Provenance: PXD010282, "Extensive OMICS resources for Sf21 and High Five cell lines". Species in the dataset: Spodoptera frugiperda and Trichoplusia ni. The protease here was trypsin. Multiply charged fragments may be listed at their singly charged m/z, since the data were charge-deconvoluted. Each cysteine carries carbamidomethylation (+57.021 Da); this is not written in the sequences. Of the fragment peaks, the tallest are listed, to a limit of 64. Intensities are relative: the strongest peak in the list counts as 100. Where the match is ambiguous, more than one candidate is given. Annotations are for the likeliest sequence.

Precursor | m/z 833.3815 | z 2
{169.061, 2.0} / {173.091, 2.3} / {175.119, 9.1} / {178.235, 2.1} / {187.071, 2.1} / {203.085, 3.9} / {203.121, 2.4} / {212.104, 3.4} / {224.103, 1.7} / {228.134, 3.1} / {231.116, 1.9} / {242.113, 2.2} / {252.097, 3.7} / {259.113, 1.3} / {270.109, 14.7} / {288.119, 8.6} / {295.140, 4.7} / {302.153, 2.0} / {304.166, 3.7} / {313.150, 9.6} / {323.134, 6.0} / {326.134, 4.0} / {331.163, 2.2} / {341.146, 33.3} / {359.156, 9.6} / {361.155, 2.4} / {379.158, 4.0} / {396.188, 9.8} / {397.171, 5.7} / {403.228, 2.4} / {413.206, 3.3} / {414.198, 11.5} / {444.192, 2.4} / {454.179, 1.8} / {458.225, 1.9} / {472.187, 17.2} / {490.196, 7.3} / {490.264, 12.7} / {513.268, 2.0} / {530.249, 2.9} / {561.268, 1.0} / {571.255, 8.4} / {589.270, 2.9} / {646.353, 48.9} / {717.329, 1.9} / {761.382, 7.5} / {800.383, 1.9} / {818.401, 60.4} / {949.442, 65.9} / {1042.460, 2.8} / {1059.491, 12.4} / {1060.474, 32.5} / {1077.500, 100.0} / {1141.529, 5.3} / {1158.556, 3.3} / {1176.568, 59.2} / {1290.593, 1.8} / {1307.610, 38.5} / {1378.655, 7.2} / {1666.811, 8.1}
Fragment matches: y1 +R 175.119 | y2 +E 304.166 | y3 +V 403.228 | y4 +S 490.264 | y6 +GV 646.353 | y7 +D 761.382 | y8 +G 818.401 | y9 +M 949.442 | y10 +Q 1077.500 | y11 +V 1176.568 | y12 +M 1307.610 | y13 +A 1378.655 | b2 +EG 187.071 | b3 +T 288.119 | b4 +A 359.156 | b5 +M 490.196 | b6 +V 589.270 | b7 +Q 717.329 | y8-H2O 800.383 | y10-H2O 1059.491 | y10-NH3 1060.474 | y10-H2O^2 530.249 | y11-H2O 1158.556 | y12-NH3 1290.593 | b2-H2O 169.061 | b3-H2O 270.109 | b4-H2O 341.146 | b5-H2O 472.187 | b6-H2O 571.255 | a4 331.163 | a6 561.268 | int. TA 173.091 | int. AM 203.085 | int. MV-CO 203.121 | int. VQ 228.134 | int. MV 231.116 | int. AMV 302.153 | int. GTAM 361.155
Peptide matches:
1) EGTAMVQMGDGVSVER (confidence 0.99)
Modifications: none
Molecular formula: C66H112N20O26S2
Precursor error: -0.8 ppm
Matched intensity: 86%
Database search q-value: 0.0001
Protein match: Heterogeneous nuclear ribonucleoprotein L isoform X1 (LOC113505570, A0A7E5WV38)
Residues: 305-320
Stretches of unproven order: E1-G2, G11-V12